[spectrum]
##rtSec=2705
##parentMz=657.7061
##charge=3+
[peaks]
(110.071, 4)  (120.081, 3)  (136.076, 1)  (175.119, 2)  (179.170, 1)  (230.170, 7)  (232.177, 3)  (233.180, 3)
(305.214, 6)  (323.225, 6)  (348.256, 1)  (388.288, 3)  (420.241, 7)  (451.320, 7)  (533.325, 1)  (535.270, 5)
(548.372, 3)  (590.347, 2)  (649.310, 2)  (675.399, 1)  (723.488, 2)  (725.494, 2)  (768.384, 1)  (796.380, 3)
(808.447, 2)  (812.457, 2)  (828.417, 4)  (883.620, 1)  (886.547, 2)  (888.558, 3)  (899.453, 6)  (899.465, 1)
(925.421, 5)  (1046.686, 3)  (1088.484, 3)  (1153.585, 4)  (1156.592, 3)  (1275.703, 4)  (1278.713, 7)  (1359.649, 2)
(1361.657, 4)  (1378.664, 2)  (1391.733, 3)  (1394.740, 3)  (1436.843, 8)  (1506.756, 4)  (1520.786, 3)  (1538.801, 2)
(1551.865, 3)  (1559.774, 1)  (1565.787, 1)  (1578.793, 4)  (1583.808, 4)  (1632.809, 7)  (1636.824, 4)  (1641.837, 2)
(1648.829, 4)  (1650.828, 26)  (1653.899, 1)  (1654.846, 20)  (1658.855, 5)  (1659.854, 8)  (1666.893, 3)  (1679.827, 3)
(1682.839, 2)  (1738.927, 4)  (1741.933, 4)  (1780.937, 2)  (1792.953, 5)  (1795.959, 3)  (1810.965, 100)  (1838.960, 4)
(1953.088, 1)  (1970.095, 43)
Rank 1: [+304.2071]-DDGGFEYK[+304.2071]K[+304.2071] (confidence 90%)
Molecular formula: C71[13C]21H142N14[15N]6O26
From protein: Coatomer subunit gamma-2 (Copg2, D4ABY2)
Residues: 406-414
Precursor neutral mass: 1970.096 Da
Residues whose order the peaks leave open: none
Interpreted peaks: {"y1+": 451.320, "y2+": 883.620, "y3+": 1046.686, "y7+": 1436.843, "y8+": 1551.865, "b1+": 420.241, "b2+": 535.270, "b4+": 649.310, "b5+": 796.380, "b6+": 925.421, "b7+": 1088.484, "b8+": 1520.786, "a5+": 768.384, "Imm-F": 120.081, "Imm-Y": 136.076, "intact tag": 305.214}

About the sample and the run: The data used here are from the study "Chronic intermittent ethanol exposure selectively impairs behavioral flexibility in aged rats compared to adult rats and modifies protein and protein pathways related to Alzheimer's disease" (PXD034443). The sample material stems from Rattus norvegicus. Conditions of this sample: material: hippocampus; time: aged (70 weeks old at start); tmt mix: ethanol gavage and water gavage rats; fraction: 24. Protease for the digest: trypsin. MS/MS acquired on Q Exactive HF.